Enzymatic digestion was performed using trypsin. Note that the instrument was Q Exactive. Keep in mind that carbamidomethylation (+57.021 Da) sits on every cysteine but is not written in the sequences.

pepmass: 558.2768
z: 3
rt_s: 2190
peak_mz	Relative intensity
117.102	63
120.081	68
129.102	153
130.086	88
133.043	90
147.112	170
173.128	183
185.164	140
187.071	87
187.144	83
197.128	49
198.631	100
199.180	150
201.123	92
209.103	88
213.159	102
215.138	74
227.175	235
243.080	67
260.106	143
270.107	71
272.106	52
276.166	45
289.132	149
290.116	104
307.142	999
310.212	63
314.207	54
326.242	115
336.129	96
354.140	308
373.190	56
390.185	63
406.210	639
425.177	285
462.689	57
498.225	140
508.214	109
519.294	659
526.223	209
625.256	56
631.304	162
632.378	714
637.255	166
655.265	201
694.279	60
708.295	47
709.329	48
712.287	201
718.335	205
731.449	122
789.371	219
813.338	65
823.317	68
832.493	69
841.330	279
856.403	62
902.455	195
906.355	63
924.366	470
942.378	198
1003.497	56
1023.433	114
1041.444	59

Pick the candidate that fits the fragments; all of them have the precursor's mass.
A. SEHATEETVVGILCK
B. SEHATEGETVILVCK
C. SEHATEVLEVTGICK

B = SEHATEGETVILVCK. Matched fragment ions of the b and y series: 6 for A, 15 for B and 6 for C.

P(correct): 99%
Fragment assignments:
y1-H2O 129.102
y1-NH3 130.086
imm(C(cam)) 133.043
y1 147.112
int. TV-CO 173.128
int. VI-CO 185.164
int. EG 187.071
int. IL-CO 199.180
int. TV 201.123
int. HA 209.103
int. VI 213.159
int. IL 227.175
int. VC 260.106
y2-H2O 289.132
y2-NH3 290.116
y2 307.142
int. TVI 314.207
int. VIL 326.242
b3-H2O 336.129
b3 354.140
int. LVC 373.190
y3 406.210
b4 425.177
b9-H2O 2+ 462.689
b5-H2O 508.214
y4 519.294
b5 526.223
y5 632.378
b6-H2O 637.255
b6 655.265
b7-H2O 694.279
b7 712.287
y6 731.449
a8 813.338
b8-H2O 823.317
y7 832.493
b8 841.330
b9-H2O 924.366
b9 942.378
b10-H2O 1023.433
b10 1041.444
Looks chimeric with: LTLASPEETR (2+, m/z 558.80): b2 215.138, y2 276.166, y5 631.304, y6 718.335, y7 789.371, y8 902.455, y9 1003.497